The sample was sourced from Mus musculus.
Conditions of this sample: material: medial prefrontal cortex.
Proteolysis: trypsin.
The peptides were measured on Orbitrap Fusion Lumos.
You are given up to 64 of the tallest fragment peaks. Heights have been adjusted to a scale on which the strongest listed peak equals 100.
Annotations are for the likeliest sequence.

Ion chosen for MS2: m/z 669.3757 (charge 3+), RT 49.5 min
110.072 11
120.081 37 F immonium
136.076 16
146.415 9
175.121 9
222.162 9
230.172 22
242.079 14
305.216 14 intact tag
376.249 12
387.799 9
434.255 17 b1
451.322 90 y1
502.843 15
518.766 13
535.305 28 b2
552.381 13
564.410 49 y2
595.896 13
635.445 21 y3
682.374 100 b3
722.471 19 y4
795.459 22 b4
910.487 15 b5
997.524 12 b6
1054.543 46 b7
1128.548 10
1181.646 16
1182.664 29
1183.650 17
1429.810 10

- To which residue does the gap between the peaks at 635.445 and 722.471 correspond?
  The two peaks differ by 87.026; this matches serine (S), residue mass 87.032.

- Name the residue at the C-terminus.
  Lysine (K).

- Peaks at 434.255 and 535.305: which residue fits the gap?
  Gap of 101.050 observed, consistent with residue mass 101.048 for threonine (T).

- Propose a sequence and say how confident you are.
  1. [+304.2071]-ETFIDSGVMSAIK[+304.2071] | 99%

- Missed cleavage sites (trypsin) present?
  None were missed.

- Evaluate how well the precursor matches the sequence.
  Theoretical m/z 669.3756; mass error +0.1 ppm.